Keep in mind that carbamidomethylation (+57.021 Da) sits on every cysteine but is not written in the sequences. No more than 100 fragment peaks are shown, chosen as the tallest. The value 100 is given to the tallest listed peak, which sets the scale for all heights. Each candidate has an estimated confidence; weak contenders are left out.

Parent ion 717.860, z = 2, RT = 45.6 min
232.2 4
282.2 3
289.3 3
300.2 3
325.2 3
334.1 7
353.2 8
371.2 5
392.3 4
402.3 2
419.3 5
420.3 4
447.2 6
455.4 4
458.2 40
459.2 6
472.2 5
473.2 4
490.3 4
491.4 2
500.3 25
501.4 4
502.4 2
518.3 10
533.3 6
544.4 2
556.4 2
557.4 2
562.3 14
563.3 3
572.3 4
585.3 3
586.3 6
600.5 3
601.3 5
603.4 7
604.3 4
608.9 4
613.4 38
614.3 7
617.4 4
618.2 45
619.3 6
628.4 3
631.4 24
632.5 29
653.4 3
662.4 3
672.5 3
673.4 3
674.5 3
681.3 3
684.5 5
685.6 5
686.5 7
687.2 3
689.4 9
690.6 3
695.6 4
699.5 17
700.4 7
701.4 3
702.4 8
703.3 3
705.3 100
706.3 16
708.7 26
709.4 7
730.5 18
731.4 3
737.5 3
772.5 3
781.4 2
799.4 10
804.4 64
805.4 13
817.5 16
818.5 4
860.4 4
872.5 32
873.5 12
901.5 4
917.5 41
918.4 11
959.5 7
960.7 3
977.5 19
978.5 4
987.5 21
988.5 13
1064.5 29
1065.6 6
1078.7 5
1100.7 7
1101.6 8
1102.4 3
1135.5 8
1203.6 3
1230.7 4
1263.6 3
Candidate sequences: {"EGLAFLVSCPEGR": 0.99}
Molecular formula: C62H99N17O20S; Bonds covered: 8 of 12; Precursor neutral mass: 1433.705 Da
Explained peaks:
232.2: y2
282.2: b3-H2O
300.2: b3
371.2: b4
458.2: y4
459.2: y4 isotope
490.3: a5
500.3: b5-H2O
501.4: b5-H2O isotope
518.3: b5
603.4: a6
613.4: b6-H2O
614.3: b6-H2O isotope
618.2: y5
619.3: y5 isotope
631.4: b6
702.4: a7
705.3: y6
706.3: y6 isotope
708.7: parent-H2O++
730.5: b7
731.4: b7 isotope
799.4: b8-H2O
804.4: y7
805.4: y7 isotope
817.5: b8
818.5: b8 isotope
917.5: y8
918.4: y8 isotope
959.5: b9-H2O
960.7: b9-H2O isotope
977.5: b9
978.5: b9 isotope
1064.5: y9
1065.6: y9 isotope
1135.5: y10
1203.6: b11
1230.7: y11-H2O

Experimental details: Sample details: run type: standard; material: synthetic tryptic peptide pool. Mass spectrometer: Orbitrap Fusion ETD. Fragmentation method: CID. Fragment m/z values are accurate only to about 0.5. No biological sample was used; the peptides were synthesised.